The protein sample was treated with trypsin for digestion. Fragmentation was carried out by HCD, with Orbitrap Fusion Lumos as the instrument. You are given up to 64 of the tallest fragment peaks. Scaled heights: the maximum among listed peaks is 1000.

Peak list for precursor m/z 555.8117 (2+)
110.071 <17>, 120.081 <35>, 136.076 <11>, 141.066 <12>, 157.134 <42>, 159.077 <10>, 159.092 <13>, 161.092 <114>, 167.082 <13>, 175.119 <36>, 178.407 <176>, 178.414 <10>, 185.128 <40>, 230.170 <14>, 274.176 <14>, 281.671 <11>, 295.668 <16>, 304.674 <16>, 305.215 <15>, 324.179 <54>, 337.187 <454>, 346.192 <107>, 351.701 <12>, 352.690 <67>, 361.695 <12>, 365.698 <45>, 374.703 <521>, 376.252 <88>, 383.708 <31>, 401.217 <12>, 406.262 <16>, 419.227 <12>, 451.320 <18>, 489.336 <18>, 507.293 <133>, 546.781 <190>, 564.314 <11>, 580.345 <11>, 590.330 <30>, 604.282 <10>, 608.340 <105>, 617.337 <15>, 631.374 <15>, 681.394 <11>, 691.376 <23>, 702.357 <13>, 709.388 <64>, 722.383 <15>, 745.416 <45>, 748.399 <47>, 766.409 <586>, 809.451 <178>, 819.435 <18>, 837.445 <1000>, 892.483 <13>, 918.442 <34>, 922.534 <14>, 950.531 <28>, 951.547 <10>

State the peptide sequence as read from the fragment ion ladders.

Since the precursor at m/z 555.8117 has charge 2+, its neutral mass is 1109.609 Da.

b ions: N-terminus first, starting mass one proton (1.007):
b1 376.252: +375.245 = A with the terminal +304.21
b2 507.293: +131.041 = M
b3 608.340: +101.047 = T
b4 709.388: +101.048 = T
b5 766.409: +57.021 = G
b6 837.445: +71.036 = A
b7 950.531: +113.086 = L/I
From: last b ion; to: whole peptide (MH+ - H2O); difference: 142.07 = a mass that would fit A + A

Sequence with mass gaps: [TMTpro]-AMTTGAL[142.07]. Mass does not tell L from I, so L stands for either.

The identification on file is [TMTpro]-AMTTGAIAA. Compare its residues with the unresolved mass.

AA weighs 142.074, for the gap of 142.07.
The whole peptide comes to 1109.608 Da, against 1109.609 measured.

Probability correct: 99%
Interpreted peaks: 141.066 (int TG-H2O); 157.134 (int AI-CO); 159.077 (int TG); 161.092 (y2); 185.128 (int AI); 274.176 (y3); 305.215 (tag ion); 376.252 (b1); 507.293 (b2); 580.345 (a3); 590.330 (b3-H2O); 608.340 (b3); 681.394 (a4); 691.376 (b4-H2O); 709.388 (b4); 748.399 (b5-H2O); 766.409 (b5); 809.451 (a6); 819.435 (b6-H2O); 837.445 (b6); 922.534 (a7); 950.531 (b7)